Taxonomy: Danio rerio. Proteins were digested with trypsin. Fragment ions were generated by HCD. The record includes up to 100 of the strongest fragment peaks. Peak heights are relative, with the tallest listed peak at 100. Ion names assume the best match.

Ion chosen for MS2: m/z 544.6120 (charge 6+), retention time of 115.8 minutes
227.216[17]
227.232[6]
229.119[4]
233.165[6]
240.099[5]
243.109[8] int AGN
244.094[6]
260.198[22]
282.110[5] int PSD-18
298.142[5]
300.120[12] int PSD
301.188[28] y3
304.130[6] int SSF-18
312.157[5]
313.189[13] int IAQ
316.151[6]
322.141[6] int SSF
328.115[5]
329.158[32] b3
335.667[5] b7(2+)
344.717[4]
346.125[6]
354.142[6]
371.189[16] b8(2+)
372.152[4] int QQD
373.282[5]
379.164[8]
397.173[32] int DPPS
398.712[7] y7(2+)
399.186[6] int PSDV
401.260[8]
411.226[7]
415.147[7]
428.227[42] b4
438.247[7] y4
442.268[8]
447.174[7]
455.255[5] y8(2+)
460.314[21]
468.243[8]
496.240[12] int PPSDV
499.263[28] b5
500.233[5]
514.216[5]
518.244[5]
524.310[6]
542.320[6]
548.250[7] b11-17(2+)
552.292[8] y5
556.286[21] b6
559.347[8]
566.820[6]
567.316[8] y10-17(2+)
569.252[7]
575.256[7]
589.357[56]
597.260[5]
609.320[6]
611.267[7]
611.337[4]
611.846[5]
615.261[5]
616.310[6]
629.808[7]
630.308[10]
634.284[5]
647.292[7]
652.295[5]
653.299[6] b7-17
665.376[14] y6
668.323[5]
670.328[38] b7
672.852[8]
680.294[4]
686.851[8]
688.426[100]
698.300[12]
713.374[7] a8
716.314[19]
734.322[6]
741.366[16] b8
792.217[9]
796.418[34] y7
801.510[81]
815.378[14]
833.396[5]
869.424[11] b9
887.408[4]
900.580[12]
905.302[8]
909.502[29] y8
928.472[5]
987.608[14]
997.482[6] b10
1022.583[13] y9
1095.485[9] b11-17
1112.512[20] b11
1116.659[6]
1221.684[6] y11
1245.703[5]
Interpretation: RGDVAGNAQQDPPSDVSSFIAQIIMLNHPGK - 0.99
PTMs: none | Elemental formula: C140H224N42O46S | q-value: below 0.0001 | Precursor neutral mass: 3261.628 Da